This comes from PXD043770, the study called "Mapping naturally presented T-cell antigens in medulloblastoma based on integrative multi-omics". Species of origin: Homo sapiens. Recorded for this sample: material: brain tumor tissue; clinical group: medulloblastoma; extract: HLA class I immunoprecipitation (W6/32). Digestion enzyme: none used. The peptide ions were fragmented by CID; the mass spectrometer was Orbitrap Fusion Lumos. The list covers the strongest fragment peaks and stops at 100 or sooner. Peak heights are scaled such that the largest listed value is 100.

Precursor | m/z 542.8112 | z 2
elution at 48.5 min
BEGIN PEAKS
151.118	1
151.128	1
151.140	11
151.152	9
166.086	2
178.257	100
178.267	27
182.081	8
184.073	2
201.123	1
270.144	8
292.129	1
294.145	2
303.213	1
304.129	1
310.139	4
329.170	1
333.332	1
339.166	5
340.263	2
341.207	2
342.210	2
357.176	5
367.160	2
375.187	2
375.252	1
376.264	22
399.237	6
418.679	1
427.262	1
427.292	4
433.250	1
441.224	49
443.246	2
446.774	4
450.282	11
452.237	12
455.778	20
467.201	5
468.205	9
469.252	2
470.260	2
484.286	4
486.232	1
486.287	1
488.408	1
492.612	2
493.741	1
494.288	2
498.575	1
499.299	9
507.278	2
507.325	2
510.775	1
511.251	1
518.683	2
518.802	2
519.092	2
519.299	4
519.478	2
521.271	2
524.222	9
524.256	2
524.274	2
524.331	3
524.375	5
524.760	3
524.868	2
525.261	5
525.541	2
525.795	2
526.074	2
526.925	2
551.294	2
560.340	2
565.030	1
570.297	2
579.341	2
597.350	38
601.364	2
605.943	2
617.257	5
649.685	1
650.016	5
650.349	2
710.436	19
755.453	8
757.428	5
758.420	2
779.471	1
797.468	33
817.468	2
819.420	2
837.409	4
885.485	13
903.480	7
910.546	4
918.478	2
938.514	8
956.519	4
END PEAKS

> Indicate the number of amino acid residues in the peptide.
Residues: 9.

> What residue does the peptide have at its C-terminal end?
K = lysine.

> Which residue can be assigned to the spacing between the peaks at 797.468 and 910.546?
The distance between the peaks is 113.078, which fits the residue mass of leucine or isoleucine (L/I), 113.084.

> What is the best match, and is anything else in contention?
SSLSLFFRK (confidence 99%)

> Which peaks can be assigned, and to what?
270.144 b3-H2O | 303.213 y2 | 357.176 b4-H2O | 375.187 b4 | 399.237 y6++ | 433.250 y3-NH3 | 446.774 y7-H2O++ | 450.282 y3 | 455.778 y7++ | 470.260 b5-H2O | 499.299 y8++ | 579.341 y4-H2O | 597.350 y4 | 710.436 y5 | 797.468 y6 | 910.546 y7 | 938.514 b8

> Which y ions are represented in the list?
y2, y3, y4, y5, y6, y7 and y8.

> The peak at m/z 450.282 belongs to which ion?
m/z 450.282 is due to y3, that is, the last 3 residues (FRK), charge 1+.

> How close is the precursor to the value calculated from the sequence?
By calculation the m/z is 542.8111, which means an error of +0.2 ppm.